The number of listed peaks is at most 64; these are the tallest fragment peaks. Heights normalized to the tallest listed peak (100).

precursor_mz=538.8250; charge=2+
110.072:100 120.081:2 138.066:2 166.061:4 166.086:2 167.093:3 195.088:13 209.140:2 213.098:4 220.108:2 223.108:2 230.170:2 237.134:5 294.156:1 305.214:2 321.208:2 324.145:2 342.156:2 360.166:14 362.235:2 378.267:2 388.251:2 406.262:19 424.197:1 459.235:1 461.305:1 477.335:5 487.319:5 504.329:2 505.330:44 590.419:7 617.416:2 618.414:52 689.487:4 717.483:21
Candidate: (tmtpro)-TVIVHGF (99%)
PTMs: a TMTpro tag on the N-terminus
Elemental formula: C45[13C]7H82N10[15N]2O12
Calculated monoisotopic mass: 1075.6351 Da
Share of listed intensity explained: 92%
Source protein: Isoleucine--tRNA ligase, mitochondrial (IARS2, Q9NSE4)
Residues: 650-656
Species: Homo sapiens
Termini: one end was not made by the enzyme
Order taken from the database: none
Interpreted peaks:
ion	m/z
y(1)	166.086
y(2)	223.108
y(3)	360.166
y(4)	459.235
b(1)	406.262
b(2)	505.330
b(3)	618.414
b(4)	717.483
y(3)-H2O	342.156
b(2)-H2O	487.319
a(1)	378.267
a(2)	477.335
a(3)	590.419
a(4)	689.487
HG-CO internal	167.093
HG internal	195.088
VH-CO internal	209.140
VH internal	237.134
VHG internal	294.156
H immonium	110.072
F immonium	120.081
tag ion	305.214

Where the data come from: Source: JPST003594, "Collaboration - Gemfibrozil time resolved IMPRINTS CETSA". In terms of species, the sample is from Homo sapiens. Experimental condition: strain: PC3; fraction: 12. The peptides come from proteins digested with trypsin. The peptide ions were fragmented by HCD; the mass spectrometer was Q Exactive.